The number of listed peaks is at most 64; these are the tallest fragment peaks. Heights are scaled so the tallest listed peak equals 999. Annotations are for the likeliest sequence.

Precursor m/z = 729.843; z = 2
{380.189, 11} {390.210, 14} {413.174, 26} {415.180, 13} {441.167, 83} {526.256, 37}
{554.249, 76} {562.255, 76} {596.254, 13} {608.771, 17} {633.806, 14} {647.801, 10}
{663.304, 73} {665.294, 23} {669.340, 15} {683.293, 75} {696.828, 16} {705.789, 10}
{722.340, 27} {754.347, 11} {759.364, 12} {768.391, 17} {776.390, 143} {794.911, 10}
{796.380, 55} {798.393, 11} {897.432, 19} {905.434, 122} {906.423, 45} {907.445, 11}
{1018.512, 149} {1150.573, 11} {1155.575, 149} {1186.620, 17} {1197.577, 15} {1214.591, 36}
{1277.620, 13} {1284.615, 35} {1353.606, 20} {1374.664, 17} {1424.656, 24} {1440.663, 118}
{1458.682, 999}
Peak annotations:
1458.682: prec
1155.575: y(10)
1018.512: y(9)
776.390: y(7)
905.434: y(8)
441.167: b(4)
562.255: y(5)
554.249: b(5)
683.293: b(6)
663.304: y(6)
796.380: b(7)
526.256: a(5)
1284.615: y(11)
413.174: a(4)
665.294: b(6)-H2O
897.432: b(8)
768.391: a(7)
633.806: y(11)-H2O²⁺
390.210: y(3)
759.364: y(7)-NH3
380.189: y(7)-NH3²⁺
Top candidate: SSEHLELTGDSQR, 0.99
Chemical formula: C58H95N19O25; Share of listed intensity explained: 82%; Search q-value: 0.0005; Termini: one end was not made by the enzyme

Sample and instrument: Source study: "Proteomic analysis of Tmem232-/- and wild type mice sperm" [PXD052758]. The sample under study is from Mus musculus. Experimental condition: material: sperm from caudal epididymis; time: 8 weeks old; multiplexed genotypes: Tmem232 knockout and wild type. The peptides come from proteins digested with trypsin. Acquired on timsTOF Pro. The peak lists were processed by MaxQuant, which moves fragments of known charge to their 1+ m/z.